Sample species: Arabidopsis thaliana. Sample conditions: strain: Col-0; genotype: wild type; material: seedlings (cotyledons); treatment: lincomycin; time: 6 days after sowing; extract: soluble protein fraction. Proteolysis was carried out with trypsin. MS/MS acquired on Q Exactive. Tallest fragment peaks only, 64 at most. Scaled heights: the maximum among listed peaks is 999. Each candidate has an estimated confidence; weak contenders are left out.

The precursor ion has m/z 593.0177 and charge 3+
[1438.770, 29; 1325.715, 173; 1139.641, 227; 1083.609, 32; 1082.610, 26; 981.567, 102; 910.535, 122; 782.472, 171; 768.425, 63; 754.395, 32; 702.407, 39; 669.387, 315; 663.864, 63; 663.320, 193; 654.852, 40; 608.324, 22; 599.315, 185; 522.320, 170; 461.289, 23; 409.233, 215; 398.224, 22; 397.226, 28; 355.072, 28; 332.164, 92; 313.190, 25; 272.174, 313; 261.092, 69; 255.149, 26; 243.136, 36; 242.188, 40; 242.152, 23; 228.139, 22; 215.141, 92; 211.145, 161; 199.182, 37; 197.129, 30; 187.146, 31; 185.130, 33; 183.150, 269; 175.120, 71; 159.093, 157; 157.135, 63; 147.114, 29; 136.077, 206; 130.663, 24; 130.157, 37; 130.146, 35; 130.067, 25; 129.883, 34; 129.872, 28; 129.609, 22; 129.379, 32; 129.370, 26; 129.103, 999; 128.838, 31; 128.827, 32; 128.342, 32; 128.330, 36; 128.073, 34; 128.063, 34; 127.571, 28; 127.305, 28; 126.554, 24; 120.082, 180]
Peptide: IKPLWGTAQLFLHPR - 0.99
Mods: none
Elemental formula: C86H133N23O18
Theoretical neutral mass: 1776.0199 Da
Explained intensity: 51%
Bonds covered: 12 of 14
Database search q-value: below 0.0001
Measured neutral mass: 1776.031 Da
Peak assignments: 669.387 (y5) | 272.174 (y2) | 183.150 (int(PL-CO)) | 1139.641 (y10) | 409.233 (y3) | 120.082 (imm(F)) | 1325.715 (y11) | 782.472 (y6) | 522.320 (y4) | 211.145 (int(PL)) | 159.093 (imm(W)) | 910.535 (y7) | 981.567 (y8) | 175.120 (y1) | 768.425 (y13++) | 242.188 (b2) | 654.852 (y11-NH3++) | 1083.609 (y9 M+1) | 397.226 (int(PLW)) | 1082.610 (y9) | 255.149 (y2-NH3) | 313.190 (int(AQL)) | 242.152 (int(QL)) | 398.224 (int(FLH))